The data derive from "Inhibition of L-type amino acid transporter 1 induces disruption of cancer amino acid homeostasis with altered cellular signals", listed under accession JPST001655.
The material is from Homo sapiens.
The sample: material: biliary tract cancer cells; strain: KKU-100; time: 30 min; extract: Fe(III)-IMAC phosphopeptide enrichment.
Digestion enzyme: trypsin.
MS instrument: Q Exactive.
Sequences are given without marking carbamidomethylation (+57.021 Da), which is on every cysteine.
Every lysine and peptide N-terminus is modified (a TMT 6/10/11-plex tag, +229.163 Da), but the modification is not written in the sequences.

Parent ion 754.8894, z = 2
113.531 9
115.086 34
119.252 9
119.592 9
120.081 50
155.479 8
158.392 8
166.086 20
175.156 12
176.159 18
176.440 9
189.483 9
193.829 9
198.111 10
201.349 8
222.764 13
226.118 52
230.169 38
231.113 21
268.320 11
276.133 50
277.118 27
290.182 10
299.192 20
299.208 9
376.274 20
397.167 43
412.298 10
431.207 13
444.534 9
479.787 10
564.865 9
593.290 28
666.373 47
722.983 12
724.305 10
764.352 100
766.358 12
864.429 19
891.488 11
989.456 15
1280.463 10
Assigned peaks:
mz,ion
166.086,y1
397.167,b1
593.290,b3
764.352,b5
989.456,b7
276.133,y2-H2O
277.118,y2-NH3
666.373,b5-H3PO4
891.488,b7-H3PO4
226.118,int PQ
120.081,immonium F
230.169,whole tag
Ranked matches:
1. S[Phospho]PVGNPQLIQF - 0.99
Mods: phosphorylation on S1 | Precursor error: +0.2 ppm | Bonds covered: 5 of 10 | Protein match: Meiosis regulator and mRNA stability factor 1 (MARF1, Q9Y4F3) | Residues: 1093-1103 | Measured neutral mass: 1507.764 Da | Specificity: one end was not made by the enzyme | Order taken from the database: P2-V3, G4-N5, P6-Q7, L8-Q10